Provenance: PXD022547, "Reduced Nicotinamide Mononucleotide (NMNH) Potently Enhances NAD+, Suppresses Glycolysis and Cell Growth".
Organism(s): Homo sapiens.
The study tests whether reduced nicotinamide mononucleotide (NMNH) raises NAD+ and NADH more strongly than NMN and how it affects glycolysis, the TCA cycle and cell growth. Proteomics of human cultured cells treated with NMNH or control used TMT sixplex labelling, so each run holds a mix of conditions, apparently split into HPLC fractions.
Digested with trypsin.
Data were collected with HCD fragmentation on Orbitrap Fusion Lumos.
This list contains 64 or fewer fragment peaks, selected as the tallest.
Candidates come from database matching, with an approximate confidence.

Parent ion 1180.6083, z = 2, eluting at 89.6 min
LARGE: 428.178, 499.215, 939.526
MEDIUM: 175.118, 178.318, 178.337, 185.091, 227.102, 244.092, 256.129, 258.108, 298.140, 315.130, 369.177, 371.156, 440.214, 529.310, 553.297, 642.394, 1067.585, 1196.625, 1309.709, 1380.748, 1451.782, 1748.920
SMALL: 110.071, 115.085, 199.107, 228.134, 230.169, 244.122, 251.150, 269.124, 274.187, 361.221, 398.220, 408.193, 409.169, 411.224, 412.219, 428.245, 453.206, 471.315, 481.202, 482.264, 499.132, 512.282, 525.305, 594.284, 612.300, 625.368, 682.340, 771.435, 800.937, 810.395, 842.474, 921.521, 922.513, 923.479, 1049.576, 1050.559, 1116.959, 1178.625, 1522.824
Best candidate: [Acetyl]-AAADGALPEAAALEQPAELPASVR
Posterior probability: 99%
Calculated mass: 2359.2020 Da; Precursor mass error: +0.0 ppm; Share of listed intensity explained: 87%; Protein: DNA repair protein complementing XP-A cells (XPA, P23025); Protein's organism: Homo sapiens
Annotation: 175.118 -> y1 | 185.091 -> b2 | 199.107 -> int. PE-CO | 227.102 -> int. PE | 228.134 -> a3 | 244.092 -> int. ADG | 256.129 -> b3 | 258.108 -> int. EQ | 274.187 -> y2 | 298.140 -> int. PEA | 315.130 -> int. AADG | 361.221 -> y3 | 369.177 -> int. PEAA | 371.156 -> b4 | 411.224 -> int. ALPE | 428.178 -> b5 | 440.214 -> int. PEAAA | 481.202 -> b6-H2O | 499.215 -> b6 | 512.282 -> y5-NH3 | 529.310 -> y5 | 553.297 -> int. PEAAAL | 594.284 -> b7-H2O | 612.300 -> b7 | 625.368 -> y6-NH3 | 642.394 -> y6 | 771.435 -> y7 | 842.474 -> y8 | 921.521 -> y9-H2O | 939.526 -> y9 | 1049.576 -> y10-H2O | 1050.559 -> y10-NH3 | 1067.585 -> y10 | 1178.625 -> y11-H2O | 1196.625 -> y11 | 1309.709 -> y12 | 1380.748 -> y13 | 1451.782 -> y14 | 1522.824 -> y15 | 1748.920 -> y17